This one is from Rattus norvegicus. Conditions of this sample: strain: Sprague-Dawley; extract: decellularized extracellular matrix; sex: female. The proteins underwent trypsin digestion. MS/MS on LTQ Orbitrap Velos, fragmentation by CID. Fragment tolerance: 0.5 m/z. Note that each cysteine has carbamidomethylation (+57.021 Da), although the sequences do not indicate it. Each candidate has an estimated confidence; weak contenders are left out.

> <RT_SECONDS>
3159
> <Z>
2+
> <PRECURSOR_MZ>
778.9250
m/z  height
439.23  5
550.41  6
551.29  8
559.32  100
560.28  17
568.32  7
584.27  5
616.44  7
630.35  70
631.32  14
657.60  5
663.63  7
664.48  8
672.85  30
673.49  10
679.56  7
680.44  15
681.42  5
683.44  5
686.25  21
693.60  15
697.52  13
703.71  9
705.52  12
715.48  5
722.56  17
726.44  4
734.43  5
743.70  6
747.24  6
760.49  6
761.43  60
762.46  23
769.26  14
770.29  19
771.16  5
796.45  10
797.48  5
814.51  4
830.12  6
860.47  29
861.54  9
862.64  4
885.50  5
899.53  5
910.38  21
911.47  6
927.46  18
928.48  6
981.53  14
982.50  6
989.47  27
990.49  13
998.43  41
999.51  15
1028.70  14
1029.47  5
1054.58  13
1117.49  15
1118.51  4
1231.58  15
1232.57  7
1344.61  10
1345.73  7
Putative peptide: IVLNQEVMAPDSIK [99%]
Modifications: none | Calculated mass: 1555.8280 Da | Precursor error: +4.8 ppm | Matched intensity: 74% | Backbone bonds with an ion: 9 of 13 | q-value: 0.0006
Ions assigned:
| m/z | ion |
|---|---|
| 551.29 | b5-NH3 |
| 559.32 | y5 |
| 560.28 | y5 M+1 |
| 568.32 | b5 |
| 616.44 | y11²⁺ |
| 630.35 | y6 |
| 631.32 | y6 M+1 |
| 672.85 | y12²⁺ |
| 680.44 | b6-NH3 |
| 681.42 | b6-NH3 M+1 |
| 697.52 | b6 |
| 722.56 | y13²⁺ |
| 761.43 | y7 |
| 762.46 | y7 M+1 |
| 796.45 | b7 |
| 797.48 | b7 M+1 |
| 860.47 | y8 |
| 861.54 | y8 M+1 |
| 899.53 | a8 |
| 910.38 | b8-NH3 |
| 911.47 | b8-NH3 M+1 |
| 927.46 | b8 |
| 928.48 | b8 M+1 |
| 981.53 | b9-NH3 |
| 982.50 | b9-NH3 M+1 |
| 989.47 | y9 |
| 990.49 | y9 M+1 |
| 998.43 | b9 |
| 999.51 | b9 M+1 |
| 1117.49 | y10 |
| 1118.51 | y10 M+1 |
| 1231.58 | y11 |
| 1232.57 | y11 M+1 |
| 1344.61 | y12 |
| 1345.73 | y12 M+1 |